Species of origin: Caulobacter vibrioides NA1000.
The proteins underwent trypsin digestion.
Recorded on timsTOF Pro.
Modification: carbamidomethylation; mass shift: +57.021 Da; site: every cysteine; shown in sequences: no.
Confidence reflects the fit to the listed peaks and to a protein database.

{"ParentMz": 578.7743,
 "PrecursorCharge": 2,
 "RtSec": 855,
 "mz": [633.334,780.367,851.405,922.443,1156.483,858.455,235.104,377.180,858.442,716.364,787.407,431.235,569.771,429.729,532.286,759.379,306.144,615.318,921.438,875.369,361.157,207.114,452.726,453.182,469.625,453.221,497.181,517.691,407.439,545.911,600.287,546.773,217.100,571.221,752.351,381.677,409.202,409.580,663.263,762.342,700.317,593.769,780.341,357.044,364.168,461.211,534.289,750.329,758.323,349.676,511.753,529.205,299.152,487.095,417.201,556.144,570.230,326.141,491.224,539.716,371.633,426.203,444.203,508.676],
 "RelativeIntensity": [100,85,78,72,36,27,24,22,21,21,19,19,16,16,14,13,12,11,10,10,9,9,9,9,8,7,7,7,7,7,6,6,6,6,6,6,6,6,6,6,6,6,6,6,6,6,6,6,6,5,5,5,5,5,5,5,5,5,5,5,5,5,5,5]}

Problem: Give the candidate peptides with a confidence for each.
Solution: AYAAM[Oxidation]TTNAAR (prob. 99%)

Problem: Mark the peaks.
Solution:
207.11	a2
217.10	b2-H2O
235.10	b2
306.14	b3
377.18	b4
381.68	y7-H2O^2
417.20	y8-H2O^2
426.20	y8^2
431.24	y4
452.73	y9-H2O^2
453.18	YAAM[Oxidation] internal
532.29	y5
546.77	precursor-CH4SO^2
569.77	precursor-H2O^2
615.32	y6-H2O
633.33	y6
716.36	y7-CH4SO
762.34	y7-H2O
780.37	y7
787.41	y8-CH4SO
851.41	y8
858.44	y9-CH4SO
922.44	y9

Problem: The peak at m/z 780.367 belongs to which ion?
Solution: The ion y7 gives the peak at m/z 780.367; it corresponds to the last 7 residues (MTTNAAR), charge 1+.

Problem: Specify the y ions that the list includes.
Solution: y4, y5, y6, y7, y8 and y9.